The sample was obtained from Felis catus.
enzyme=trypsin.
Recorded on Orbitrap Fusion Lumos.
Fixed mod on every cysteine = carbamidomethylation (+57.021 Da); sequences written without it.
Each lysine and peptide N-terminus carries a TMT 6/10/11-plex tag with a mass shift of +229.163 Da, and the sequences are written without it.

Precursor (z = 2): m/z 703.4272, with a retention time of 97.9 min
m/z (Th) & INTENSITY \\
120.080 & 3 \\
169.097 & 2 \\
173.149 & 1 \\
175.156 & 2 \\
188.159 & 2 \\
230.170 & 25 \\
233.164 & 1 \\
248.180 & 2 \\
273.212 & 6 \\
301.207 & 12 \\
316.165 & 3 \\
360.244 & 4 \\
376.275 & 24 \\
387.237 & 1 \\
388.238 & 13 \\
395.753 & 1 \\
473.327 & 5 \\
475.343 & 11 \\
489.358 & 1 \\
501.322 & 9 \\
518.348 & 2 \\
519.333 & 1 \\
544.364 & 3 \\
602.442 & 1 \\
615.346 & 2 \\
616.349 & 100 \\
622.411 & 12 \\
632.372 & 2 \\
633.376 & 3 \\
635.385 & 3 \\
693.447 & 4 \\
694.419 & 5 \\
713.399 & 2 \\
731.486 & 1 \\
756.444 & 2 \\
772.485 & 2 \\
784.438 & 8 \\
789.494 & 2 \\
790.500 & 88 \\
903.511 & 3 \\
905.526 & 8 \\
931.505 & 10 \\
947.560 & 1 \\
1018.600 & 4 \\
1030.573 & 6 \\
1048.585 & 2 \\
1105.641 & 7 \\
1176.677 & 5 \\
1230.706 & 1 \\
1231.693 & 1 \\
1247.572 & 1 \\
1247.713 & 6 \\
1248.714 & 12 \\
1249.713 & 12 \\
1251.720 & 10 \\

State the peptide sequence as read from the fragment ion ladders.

The uncharged mass of the precursor at m/z 703.4272 (2+) is 1404.840 Da.

Stepping through the y ions from the C-terminus, beginning from water plus a proton (19.018):
y1 376.275: +357.257 = K(+229.16)
y2 475.343: +99.068 = V
y3 622.411: +147.068 = F
y4 693.447: +71.036 = A
y5 790.500: +97.053 = P
y6 905.526: +115.026 = D
y8 1105.641: +200.115 = possibly L/I + S, or T + V
Difference between MH+ and the last y ion: 300.21 = A with the terminal +229.16

The b-ion series, read from the N-terminus, with a start of 1.007 (one proton):
b1 301.207: +300.200 = A with the terminal +229.16
b2 388.238: +87.031 = S
b3 501.322: +113.084 = L/I
b4 616.349: +115.027 = D
b5 713.399: +97.050 = P
b6 784.438: +71.039 = A
b7 931.505: +147.067 = F
b8 1030.573: +99.068 = V
From the last b ion up to MH+ less water: 357.26 = K(+229.16)

The assignment is ASLDPAFVK, and calculation gives its mass as 1404.838 Da. The mass differences alone cannot distinguish L from I.

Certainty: 99%
Peak labels: 616.349: b4 | 790.500: y5 | 230.170: tag ion | 376.275: y1 | 388.238: b2 | 301.207: b1 | 622.411: y3 | 475.343: y2 | 931.505: b7 | 501.322: b3 | 905.526: y6 | 784.438: b6 | 1105.641: y8 | 1030.573: b8 | 273.212: a1 | 473.327: a3 | 694.419: p-H2O^2 | 693.447: y4 | 360.244: a2 | 903.511: a7 | 120.080: imm(F) | 316.165: internal PAF | 713.399: b5 | 169.097: internal PA | 756.444: a6 | 395.753: y5^2 | 387.237: y5-NH3^2